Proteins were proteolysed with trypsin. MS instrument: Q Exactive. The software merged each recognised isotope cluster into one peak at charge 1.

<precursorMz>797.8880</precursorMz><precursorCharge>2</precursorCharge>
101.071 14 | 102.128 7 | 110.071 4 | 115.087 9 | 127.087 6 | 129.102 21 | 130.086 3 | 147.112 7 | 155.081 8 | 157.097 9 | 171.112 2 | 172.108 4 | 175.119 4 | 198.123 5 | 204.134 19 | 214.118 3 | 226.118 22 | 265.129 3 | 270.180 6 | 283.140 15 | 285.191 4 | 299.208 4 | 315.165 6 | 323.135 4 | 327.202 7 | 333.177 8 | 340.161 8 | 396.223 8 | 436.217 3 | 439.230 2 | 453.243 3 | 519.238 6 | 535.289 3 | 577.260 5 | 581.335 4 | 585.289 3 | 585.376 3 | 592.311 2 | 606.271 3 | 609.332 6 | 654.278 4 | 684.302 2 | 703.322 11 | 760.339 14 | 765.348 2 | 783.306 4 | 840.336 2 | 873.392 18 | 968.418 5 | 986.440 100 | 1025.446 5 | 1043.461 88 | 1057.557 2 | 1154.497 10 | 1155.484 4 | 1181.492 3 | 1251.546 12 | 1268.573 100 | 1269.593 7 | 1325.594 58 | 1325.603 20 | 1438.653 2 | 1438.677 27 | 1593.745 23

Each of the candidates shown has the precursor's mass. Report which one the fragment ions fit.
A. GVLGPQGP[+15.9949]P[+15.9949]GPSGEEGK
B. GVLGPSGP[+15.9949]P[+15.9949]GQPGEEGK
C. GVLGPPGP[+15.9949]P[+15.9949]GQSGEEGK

Best fit: A
How many b and y ions does each candidate match? 17 for A, 10 for B and 11 for C.

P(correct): 90%
Peak annotations: 101.071 [immonium Q]; 127.087 [internal GP-CO]; 129.102 [a2]; 130.086 [y1-NH3]; 147.112 [y1]; 155.081 [internal GP]; 157.097 [b2]; 171.112 [internal LG]; 198.123 [internal PQ-CO]; 204.134 [y2]; 226.118 [internal PQ]; 270.180 [b3]; 283.140 [internal GPQ]; 299.208 [a4]; 315.165 [y3-H2O]; 327.202 [b4]; 333.177 [y3]; 340.161 [internal GPQG]; 396.223 [internal LGPQ]; 519.238 [y5]; 535.289 [b6-NH3]; 577.260 [y12-H2O^2+]; 581.335 [a7]; 592.311 [b7-NH3]; 606.271 [y6]; 609.332 [b7]; 703.322 [y7]; 760.339 [y8]; 873.392 [y9]; 986.440 [y10]; 1025.446 [y11-H2O]; 1043.461 [y11]; 1154.497 [y12-NH3]; 1251.546 [y13-NH3]; 1268.573 [y13]; 1325.594 [y14]; 1438.677 [y15]